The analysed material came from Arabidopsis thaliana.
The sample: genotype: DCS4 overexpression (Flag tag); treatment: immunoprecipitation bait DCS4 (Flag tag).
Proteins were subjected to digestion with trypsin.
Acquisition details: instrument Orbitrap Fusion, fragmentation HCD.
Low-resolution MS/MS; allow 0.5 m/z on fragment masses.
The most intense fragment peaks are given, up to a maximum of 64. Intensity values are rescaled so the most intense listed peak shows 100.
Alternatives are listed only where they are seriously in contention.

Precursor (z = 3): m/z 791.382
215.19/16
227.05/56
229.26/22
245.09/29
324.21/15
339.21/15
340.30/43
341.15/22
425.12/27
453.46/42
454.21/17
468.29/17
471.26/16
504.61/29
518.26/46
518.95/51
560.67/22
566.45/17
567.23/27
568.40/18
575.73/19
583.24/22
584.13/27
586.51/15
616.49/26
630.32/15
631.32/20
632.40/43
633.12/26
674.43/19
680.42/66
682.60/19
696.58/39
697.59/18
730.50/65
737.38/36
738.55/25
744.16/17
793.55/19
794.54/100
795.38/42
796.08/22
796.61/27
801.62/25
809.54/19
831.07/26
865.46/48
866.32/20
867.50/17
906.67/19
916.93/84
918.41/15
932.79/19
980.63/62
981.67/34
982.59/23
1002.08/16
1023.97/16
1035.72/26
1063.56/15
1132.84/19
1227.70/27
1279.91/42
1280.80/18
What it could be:
- EDPELKPILDEIDAGGPSAMM[Oxidation]K (confidence 0.50)
- EDPELKPILDEIDAGGPSAM[Oxidation]MK (confidence 0.50)
Same sequence; the site is what is uncertain.
Neutral mass: 2371.124 Da
Ions assigned, assuming the first: y3 (425.12), y5 (583.24), y6 (680.42), y7 (737.38), y8 (794.54), y9 (865.46), y10 (980.63), y16^2 (831.07), b2 (245.09), b4 (471.26), b5 (584.13), b7 (809.54), b9 (1035.72), b9^2 (518.26), b11 (1279.91), b2-18 (227.05), b3-18 (324.21), y8 isotope (795.38), y9 isotope (866.32), y10 isotope (981.67), b11 isotope (1280.80)